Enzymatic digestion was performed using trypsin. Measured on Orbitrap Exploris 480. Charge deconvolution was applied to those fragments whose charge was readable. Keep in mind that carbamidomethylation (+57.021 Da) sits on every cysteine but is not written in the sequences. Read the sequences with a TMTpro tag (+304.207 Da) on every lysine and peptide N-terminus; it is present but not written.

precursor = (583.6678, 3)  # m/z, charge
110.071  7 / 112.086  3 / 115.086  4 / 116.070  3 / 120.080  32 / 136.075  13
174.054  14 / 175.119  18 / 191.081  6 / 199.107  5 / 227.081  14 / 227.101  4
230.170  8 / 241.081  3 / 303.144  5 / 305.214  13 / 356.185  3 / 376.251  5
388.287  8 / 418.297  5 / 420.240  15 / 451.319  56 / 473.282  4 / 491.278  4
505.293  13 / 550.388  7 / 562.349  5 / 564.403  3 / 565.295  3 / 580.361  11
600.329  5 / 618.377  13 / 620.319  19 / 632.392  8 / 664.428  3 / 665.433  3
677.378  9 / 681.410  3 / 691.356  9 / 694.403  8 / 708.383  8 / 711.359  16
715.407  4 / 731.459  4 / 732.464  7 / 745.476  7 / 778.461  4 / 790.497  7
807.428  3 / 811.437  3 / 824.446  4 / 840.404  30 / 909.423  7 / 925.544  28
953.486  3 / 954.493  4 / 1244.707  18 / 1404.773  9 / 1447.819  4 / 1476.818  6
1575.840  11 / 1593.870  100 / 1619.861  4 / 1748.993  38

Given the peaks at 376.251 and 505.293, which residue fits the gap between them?
The two peaks differ by 129.042; this matches glutamate (E), residue mass 129.043.

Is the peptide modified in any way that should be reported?
No.

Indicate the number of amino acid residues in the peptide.
A total of 12 residues.

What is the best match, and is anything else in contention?
AEYRPLLEQAVR
Confidence: 0.90
Other contenders: none close

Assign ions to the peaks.
175.119: y(1)
473.282: y(4)
715.407: y(6)
925.544: y(8)
1244.707: y(10)
376.251: b(1)
505.293: b(2)
1404.773: b(9)
807.428: b(4)-NH3
1748.993: prec
112.086: immonium R-NH3
136.075: immonium Y
305.214: cleaved tag

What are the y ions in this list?
y1, y4, y6, y8 and y10.

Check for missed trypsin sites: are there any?
Missed cleavages: none.

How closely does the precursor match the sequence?
Computed m/z 583.6708, giving -5.1 ppm error.